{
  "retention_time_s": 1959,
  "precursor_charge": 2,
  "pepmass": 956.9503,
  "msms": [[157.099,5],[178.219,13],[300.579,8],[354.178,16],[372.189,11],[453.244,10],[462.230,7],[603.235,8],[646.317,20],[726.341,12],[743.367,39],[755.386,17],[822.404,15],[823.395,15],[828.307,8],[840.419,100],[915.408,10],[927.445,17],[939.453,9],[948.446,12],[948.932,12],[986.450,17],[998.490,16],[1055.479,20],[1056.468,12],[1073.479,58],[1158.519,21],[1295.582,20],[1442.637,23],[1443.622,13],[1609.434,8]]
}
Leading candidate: GVNTVFHC[+57.0215]ASPPPSSNNK (prob. 99%)
Error: -1.9 ppm; Explained intensity: 86%; Bond coverage: 11 of 17; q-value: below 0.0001; Source protein: Sterol-4-alpha-carboxylate 3-dehydrogenase, decarboxylating (NSDHL, Q15738); Precursor neutral mass: 1911.886 Da; Order taken from the database: G1-V2, N3-T4, P13-S14, S15-K18
Identified fragments: b(2) = 157.099, b(4)-H2O = 354.178, b(4) = 372.189, b(5)-H2O = 453.244, y(4) = 462.230, y(6) = 646.317, b(14)++ = 726.341, y(7) = 743.367, b(7) = 755.386, y(8)-H2O = 822.404, y(8)-NH3 = 823.395, y(8) = 840.419, b(8) = 915.408, y(9) = 927.445, parent-NH3++ = 948.446, b(9) = 986.450, y(10) = 998.490, b(10)-H2O = 1055.479, b(10)-NH3 = 1056.468, b(10) = 1073.479, y(11) = 1158.519, y(12) = 1295.582, y(13) = 1442.637

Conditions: Organism(s): Homo sapiens. Conditions of this sample: material: retinal pigment epithelium, organelle-enriched fraction; clinical group: no AMD (Minnesota Grading System stage 1). Proteins were subjected to digestion with trypsin. Acquisition instrument: Orbitrap Fusion Lumos.